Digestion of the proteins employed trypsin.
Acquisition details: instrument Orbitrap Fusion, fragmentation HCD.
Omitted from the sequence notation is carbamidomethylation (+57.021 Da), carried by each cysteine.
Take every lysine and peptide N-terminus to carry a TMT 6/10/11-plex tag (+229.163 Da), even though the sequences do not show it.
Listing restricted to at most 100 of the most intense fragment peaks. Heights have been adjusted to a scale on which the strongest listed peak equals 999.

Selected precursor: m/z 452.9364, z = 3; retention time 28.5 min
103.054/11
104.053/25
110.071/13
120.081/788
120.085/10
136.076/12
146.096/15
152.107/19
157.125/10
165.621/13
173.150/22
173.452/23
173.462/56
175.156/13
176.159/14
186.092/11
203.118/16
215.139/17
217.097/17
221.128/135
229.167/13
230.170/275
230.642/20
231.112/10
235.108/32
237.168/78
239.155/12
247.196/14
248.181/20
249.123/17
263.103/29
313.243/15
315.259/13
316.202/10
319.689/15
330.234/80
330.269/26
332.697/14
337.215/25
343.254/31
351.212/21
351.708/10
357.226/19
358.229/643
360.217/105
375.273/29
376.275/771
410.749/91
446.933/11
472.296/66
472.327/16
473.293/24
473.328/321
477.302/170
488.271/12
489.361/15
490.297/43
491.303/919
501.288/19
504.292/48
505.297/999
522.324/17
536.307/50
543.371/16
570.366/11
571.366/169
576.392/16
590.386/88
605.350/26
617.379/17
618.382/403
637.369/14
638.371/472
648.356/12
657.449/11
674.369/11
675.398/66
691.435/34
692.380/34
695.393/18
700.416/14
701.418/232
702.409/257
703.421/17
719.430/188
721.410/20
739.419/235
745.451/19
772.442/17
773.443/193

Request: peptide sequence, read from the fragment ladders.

Taking the precursor at m/z 452.9364 with its charge of 3+, we get a neutral mass of 1355.787 Da.

Stepping through the y ions from the C-terminus, beginning from water plus a proton (19.018):
y1 376.275: +357.257 = K(+229.16)
y2 491.303: +115.028 = D
y3 638.371: +147.068 = F
y4 739.419: +101.048 = T
MH+ exceeds the last y ion by 617.38, corresponding to a gap (residues unknown)

b series, read from the N-terminus, starting from a proton (1.007):
b1 358.229: +357.222 = Q with the terminal +229.16
b2 505.297: +147.068 = F
b3 618.382: +113.085 = L/I
b4 719.430: +101.048 = T
Delta mass, final b ion to full peptide (MH+ minus water): 619.35 = a gap (residues unknown)

With a calculated mass of 1355.785 Da, QFLTFDK is the matched peptide. Telling L from I takes more than these masses.

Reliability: firm, 99%
Interpreted peaks:
120.08,immonium F
215.14,int. LT
221.13,int. TF-CO
230.17,intact tag
231.11,int. TF-H2O
235.11,int. FD-CO
249.12,int. TF
263.10,int. FD
319.69,y3++
330.23,a1+
358.23,b1+
376.28,y1+
446.93,precursor-H2O+++
473.29,y2-H2O+
477.30,a2+
488.27,b2-NH3+
491.30,y2+
505.30,b2+
590.39,a3+
618.38,b3+
638.37,y3+
691.44,a4+
701.42,b4-H2O+
702.41,b4-NH3+
719.43,b4+
721.41,y4-H2O+
739.42,y4+